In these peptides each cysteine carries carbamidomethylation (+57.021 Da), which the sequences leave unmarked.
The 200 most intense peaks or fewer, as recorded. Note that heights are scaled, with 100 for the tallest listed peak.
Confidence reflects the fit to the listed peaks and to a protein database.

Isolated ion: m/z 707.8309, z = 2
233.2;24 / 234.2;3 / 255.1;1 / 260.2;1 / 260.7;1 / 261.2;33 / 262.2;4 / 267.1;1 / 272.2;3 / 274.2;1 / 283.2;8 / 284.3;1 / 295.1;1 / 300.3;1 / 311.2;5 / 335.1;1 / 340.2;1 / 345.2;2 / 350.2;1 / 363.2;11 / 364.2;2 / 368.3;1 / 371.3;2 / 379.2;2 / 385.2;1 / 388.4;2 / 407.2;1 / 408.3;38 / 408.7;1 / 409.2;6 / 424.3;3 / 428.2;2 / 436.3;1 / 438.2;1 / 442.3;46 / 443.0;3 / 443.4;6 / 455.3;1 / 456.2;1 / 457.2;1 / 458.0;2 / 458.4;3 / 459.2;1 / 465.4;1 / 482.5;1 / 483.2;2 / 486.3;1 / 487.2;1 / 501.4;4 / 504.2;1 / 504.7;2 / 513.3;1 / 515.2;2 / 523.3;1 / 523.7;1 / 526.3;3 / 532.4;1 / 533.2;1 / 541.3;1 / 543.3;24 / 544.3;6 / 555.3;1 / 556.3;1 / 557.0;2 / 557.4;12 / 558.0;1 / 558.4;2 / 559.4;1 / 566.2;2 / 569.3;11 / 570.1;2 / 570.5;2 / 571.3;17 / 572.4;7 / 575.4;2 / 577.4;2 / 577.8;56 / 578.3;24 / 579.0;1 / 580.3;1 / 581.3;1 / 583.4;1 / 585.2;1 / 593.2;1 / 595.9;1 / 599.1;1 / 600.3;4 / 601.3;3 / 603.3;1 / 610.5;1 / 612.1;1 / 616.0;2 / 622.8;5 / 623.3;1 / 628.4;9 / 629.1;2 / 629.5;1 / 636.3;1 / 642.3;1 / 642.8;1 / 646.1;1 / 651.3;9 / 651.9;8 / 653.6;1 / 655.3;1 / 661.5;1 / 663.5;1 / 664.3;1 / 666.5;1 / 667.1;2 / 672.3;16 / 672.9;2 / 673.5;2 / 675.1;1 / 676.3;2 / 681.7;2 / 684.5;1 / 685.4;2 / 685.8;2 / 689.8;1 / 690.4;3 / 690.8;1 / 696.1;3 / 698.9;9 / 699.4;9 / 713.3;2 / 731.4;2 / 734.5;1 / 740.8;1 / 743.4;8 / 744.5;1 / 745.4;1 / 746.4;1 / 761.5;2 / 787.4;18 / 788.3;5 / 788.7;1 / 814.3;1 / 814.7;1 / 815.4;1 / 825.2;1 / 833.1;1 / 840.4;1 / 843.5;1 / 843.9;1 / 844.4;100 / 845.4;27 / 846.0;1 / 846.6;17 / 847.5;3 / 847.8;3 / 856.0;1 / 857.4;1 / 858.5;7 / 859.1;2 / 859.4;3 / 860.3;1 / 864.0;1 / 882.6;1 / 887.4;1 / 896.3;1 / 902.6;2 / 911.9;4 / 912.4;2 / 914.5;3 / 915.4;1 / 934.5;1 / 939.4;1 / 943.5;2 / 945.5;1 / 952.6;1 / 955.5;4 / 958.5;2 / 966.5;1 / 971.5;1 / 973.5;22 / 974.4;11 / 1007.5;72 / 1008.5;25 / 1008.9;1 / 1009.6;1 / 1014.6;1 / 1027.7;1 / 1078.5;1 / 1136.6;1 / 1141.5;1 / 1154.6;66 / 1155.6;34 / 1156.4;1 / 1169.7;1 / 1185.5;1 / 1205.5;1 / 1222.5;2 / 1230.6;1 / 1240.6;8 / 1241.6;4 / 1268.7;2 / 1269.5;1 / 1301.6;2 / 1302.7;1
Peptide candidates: {"IFFYGDDDPAVR": 0.99}
Modified residues: none
Elemental formula: C66H91N15O20
Error: -6.5 ppm
Cleavages seen: 9 of 11
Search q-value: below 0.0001
Source protein: Peptidase M16C associated domain-containing protein (AB1Y20_010073, A0AB34K3E1)
Protein positions: 282-293
Taxon: Prymnesium parvum
Identified fragments:
844.4 y8+
1007.5 y9+
1154.6 y10+
577.8 y10++
442.3 y4+
408.3 b3+
1155.6 y10+ 13C
261.2 b2+
845.4 y8+ 13C
1008.5 y9+ 13C
233.2 a2+
543.3 a4+
973.5 b8+
787.4 y7+
571.3 b4+
672.3 y6+
557.4 y5+
974.4 b8+ 13C
698.9 precursor-H2O++
628.4 b5+
651.3 y11++
1240.6 b11+
743.4 b6+
572.4 b4+ 13C
858.5 b7+
788.3 y7+ 13C
600.3 a5+
1241.6 b11+ 13C
955.5 b8-H2O+
424.3 y4-H2O+
1301.6 y11+
1302.7 y11+ 13C
744.5 b6+ 13C

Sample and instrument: The specimen is from Prymnesium parvum. Sample details: strain: 12B1; material: lyophilized cell pellet; extract: tryptic peptides (urea/SDS lysate). Digestion enzyme: trypsin. Which instrument and fragmentation? Orbitrap Fusion and CID. Fragments were measured at unit resolution, so match them within 0.5 m/z.